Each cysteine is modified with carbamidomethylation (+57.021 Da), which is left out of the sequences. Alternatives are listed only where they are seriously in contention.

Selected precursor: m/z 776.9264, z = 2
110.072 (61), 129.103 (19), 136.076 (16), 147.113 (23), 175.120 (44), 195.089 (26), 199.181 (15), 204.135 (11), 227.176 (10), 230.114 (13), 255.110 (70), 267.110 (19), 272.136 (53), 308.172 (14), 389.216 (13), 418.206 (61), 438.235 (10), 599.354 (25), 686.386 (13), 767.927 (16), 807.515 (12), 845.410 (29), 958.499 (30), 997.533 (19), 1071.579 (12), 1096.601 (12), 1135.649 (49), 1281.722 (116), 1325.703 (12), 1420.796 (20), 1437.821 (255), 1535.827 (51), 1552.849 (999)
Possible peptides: {"DRPLIIVVNDNER": "99%"}
Modified residues: none | Molecular formula: C66H113N21O22 | Calculated mass: 1551.8369 Da | Error: +0.9 ppm | Intensity explained: 82% | Bond coverage: 8 of 12 | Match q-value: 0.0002 | Observed mass: 1551.838 Da
Fragment assignments: {"y1": 175.120, "y3": 418.206, "y7": 845.410, "y8": 958.499, "y9": 1071.579, "y11": 1281.722, "y12": 1437.821, "b2": 272.136, "b7": 807.515, "b10": 1135.649, "y12-NH3": 1420.796, "b2-NH3": 255.110, "precursor-H2O 2+": 767.927, "precursor": 1552.849}

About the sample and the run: Sample organism: Streptomyces rimosus subsp. rimosus. Sample conditions: material: cells. The digesting enzyme was trypsin. Note that the instrument was Q Exactive HF. Fragments with a clear isotope pattern were recalculated as singly charged ions.